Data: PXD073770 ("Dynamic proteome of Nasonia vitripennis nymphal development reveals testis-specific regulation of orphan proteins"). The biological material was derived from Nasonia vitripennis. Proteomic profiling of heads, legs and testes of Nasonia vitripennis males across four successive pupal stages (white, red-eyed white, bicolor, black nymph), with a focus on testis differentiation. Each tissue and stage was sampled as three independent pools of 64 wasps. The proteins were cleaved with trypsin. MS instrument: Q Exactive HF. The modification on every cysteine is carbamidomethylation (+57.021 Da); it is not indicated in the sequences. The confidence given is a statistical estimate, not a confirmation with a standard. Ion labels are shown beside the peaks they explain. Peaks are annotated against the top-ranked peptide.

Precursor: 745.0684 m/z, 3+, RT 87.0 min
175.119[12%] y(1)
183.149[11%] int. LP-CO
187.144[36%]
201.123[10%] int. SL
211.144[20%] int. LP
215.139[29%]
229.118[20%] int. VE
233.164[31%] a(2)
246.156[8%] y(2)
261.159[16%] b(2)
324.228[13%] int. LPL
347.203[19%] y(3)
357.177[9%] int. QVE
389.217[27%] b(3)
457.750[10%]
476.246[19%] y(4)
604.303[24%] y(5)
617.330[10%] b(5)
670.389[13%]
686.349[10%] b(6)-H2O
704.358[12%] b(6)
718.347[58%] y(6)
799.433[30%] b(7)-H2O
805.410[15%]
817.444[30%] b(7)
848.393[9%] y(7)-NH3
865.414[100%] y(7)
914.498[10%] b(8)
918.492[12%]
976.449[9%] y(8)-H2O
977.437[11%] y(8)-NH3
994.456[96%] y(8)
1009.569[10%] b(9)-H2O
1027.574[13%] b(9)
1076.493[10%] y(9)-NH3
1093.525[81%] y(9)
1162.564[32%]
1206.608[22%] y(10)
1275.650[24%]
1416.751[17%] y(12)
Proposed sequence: FIQVESLPLIVEFNQETAR [0.99]
Modified residues: none
Chemical formula: C102H161N25O31
Calculated monoisotopic mass: 2232.1790 Da
Error: +1.9 ppm
Share of listed intensity explained: 82%
Bonds covered: 16 of 18
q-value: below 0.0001
Protein: Protein disulfide-isomerase (100121753, A0A7M7G6G1)
Protein positions: 227-245
Organism: Nasonia vitripennis
Precursor neutral mass: 2232.183 Da
Order not fixed by the main ion series: F1-I2, V4-E5